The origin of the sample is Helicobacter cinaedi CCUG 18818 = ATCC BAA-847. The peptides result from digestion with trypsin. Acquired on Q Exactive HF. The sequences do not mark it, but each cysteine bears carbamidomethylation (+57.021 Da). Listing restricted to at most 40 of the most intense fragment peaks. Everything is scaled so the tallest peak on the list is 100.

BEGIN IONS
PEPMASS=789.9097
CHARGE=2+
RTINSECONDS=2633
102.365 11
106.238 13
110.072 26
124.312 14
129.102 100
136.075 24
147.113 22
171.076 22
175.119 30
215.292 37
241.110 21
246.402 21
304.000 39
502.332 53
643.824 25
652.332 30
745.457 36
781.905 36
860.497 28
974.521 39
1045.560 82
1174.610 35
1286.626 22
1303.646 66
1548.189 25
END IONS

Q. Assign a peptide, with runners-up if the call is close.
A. KFEEANDKDLITR
Conf.: 0.99
Other candidates: none in contention

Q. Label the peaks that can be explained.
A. 175.119: y1 | 502.332: y4 | 643.824: b11-NH3++ | 652.332: b11++ | 745.457: y6 | 860.497: y7 | 974.521: y8 | 1045.560: y9 | 1174.610: y10 | 1286.626: b11-NH3 | 1303.646: b11

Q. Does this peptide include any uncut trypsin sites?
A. Yes; the enzyme missed 2, after K1 and K8.